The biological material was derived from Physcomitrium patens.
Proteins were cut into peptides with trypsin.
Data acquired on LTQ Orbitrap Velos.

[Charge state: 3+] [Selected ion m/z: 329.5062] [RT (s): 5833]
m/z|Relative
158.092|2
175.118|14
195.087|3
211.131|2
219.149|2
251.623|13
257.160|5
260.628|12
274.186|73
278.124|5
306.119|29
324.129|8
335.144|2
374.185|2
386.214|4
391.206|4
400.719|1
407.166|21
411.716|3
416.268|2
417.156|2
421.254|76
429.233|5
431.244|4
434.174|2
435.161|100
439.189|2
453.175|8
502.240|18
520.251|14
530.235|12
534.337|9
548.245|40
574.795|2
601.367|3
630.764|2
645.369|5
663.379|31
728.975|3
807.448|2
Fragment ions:
y1 +R: 175.118
y2 +V: 274.186
y3 +F: 421.254
y3(2+): 211.131
y4 +L: 534.337
y5 +E: 663.379
y6(2+) +H: 400.719
y7(2+) +G: 429.233
b3 +EGH: 324.129
b4 +E: 453.175
y1-NH3: 158.092
y2-NH3: 257.160
y5-H2O: 645.369
b3-H2O: 306.119
b4-H2O: 435.161
b5-H2O: 548.245
int. GH: 195.087
Candidate peptides:
* EGHELFVR (confident, 99%)
PTMs: none | Chemical formula: C44H67N13O13 | Error: -1.4 ppm | Cleavages seen: 7 of 7 | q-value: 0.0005 | Source protein: Photosystem II CP47 reaction center protein (psbB, Q6YXM8) | Protein's organism: Physcomitrium patens | Neutral mass: 985.497 Da